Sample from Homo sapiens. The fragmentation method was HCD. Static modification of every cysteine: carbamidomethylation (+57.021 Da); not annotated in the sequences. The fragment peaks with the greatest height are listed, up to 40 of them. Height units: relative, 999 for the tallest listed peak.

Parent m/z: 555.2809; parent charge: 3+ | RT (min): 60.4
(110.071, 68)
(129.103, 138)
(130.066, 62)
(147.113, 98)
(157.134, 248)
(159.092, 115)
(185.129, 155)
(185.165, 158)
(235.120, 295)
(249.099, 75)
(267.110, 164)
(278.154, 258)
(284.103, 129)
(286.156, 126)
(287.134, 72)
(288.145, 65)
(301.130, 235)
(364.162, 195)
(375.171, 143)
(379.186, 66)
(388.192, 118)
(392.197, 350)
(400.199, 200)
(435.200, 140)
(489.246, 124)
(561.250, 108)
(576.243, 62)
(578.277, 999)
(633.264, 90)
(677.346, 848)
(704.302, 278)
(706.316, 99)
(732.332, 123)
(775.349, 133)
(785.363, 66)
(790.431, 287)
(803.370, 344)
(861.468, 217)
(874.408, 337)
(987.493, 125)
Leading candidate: APHEPDGVALVWNMK 0.99
Monoisotopic mass: 1662.8188 Da | Mass error: +1.2 ppm | Bonds covered: 9 of 14 | Stretches of unproven order: A1-E4, P5-G7
Ion assignments: y4 at 578.28, y5 at 677.35, y3 at 392.20, b8 at 803.37, b9 at 874.41, internal-PH at 235.12, y6 at 790.43, b7 at 704.30, y2 at 278.15, internal-AL-CO at 157.13, internal-WN at 301.13, y7 at 861.47, internal-VWN at 400.20, internal-PHE at 364.16, internal-HE at 267.11, internal-AL at 185.13, y3-NH3 at 375.17, b4 at 435.20, y1-H2O at 129.10, internal-VW at 286.16, b10 at 987.49, immonium W at 159.09, y4-NH3 at 561.25, y1 at 147.11, internal-PHEPDG at 633.26, internal-HE-H2O at 249.10, immonium H at 110.07, b8-H2O at 785.36, b3-H2O at 288.15, internal-PHEPD at 576.24